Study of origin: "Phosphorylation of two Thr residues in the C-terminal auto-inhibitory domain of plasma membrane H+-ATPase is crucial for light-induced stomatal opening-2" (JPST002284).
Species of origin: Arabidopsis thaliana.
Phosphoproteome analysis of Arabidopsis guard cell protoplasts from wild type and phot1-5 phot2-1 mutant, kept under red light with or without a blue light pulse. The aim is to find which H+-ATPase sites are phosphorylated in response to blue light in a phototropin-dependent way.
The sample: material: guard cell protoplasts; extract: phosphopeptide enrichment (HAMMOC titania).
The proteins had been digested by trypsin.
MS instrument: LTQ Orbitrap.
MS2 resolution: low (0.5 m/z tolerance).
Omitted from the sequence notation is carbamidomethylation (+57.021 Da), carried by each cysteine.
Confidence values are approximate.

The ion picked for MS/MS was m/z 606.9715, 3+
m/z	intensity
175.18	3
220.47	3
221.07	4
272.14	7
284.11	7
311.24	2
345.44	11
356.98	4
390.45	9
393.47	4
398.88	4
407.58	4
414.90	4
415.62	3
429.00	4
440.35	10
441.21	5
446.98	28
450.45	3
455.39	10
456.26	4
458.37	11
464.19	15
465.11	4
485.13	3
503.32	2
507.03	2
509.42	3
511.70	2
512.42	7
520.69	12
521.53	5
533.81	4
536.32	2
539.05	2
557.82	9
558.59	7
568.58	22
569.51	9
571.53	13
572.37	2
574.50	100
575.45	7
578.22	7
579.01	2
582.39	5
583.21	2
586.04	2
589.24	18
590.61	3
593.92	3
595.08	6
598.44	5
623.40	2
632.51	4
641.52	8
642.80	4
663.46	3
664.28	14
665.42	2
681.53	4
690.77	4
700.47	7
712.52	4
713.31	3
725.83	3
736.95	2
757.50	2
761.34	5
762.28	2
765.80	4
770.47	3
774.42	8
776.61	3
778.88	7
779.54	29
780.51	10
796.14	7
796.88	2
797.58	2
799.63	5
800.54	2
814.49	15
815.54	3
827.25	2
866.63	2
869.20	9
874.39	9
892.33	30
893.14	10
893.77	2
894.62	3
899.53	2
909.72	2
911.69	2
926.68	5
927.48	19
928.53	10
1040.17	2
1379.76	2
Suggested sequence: DLKLENTLLDGS[+79.9663]PAPR
Probability correct: 99%
Could also be: -
Molecular formula: C75H128N21O29P; Error: +0.1 ppm; Share of listed intensity explained: 55%; Order not shown by the fragments: D1-L2, K3-T7, G11-S12, P13-A14
Peak annotations:
574.50  p-H3PO4+++
892.33  y8
779.54  y7
446.98  y8++
927.48  b8
589.24  y5-H2O
464.19  b8++
814.49  b7
664.28  y6
520.69  b9++
455.39  b8-H2O++
893.14  y8 isotope
780.51  y7 isotope
440.35  y4
928.53  b8 isotope
874.39  y8-H2O
390.45  y7++
641.52  b12-H3PO4++
796.14  y14++
272.14  y2
761.34  y7-H2O
815.54  b7 isotope
509.42  y5-H3PO4
175.18  y1
503.32  y9++
665.42  y6 isotope
1379.76  b12
762.28  y7-H2O isotope